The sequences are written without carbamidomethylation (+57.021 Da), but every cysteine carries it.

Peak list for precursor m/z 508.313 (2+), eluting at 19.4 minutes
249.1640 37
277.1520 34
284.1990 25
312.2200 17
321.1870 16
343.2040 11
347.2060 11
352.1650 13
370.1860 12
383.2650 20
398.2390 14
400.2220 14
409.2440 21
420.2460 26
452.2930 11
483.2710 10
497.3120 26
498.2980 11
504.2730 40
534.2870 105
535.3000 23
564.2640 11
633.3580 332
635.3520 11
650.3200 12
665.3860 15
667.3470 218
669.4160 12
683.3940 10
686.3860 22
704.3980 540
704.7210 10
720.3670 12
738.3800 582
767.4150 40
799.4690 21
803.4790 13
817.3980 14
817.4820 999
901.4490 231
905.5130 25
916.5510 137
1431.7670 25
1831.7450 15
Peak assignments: y(4) 420.2460, y(5) +N 534.2870, y(6) +V 633.3580, y(7) +A 704.3980, y(8) +L 817.4820, y(8)(2+) 409.2440, y(9) +V 916.5510, b(4) 383.2650, y(7)-H2O 686.3860, y(8)-H2O 799.4690, int. VLA 284.1990, int. LAVN 398.2390, int. VNVS 400.2220
Interpretation: VVLAVNVSSK
ID confidence: near certain
Molecular formula: C45H82N12O14 | Explained intensity: 60% | Backbone bonds with an ion: 6 of 9 | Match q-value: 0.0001 | Precursor neutral mass: 1014.611 Da | Stretches of unproven order: V7-K10

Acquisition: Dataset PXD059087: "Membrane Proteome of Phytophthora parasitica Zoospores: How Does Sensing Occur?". Source organism: Phytophthora nicotianae. Sample details: material: zoospore flagella membrane fraction; time: zoospore stage; medium: V8 liquid medium, then 2% water agar for 7 days, zoospores released in water; extract: membrane-enriched (Mem-PER), SDS-PAGE gel band in-gel tryptic digest. Digested with trypsin. Instrument = timsTOF Pro.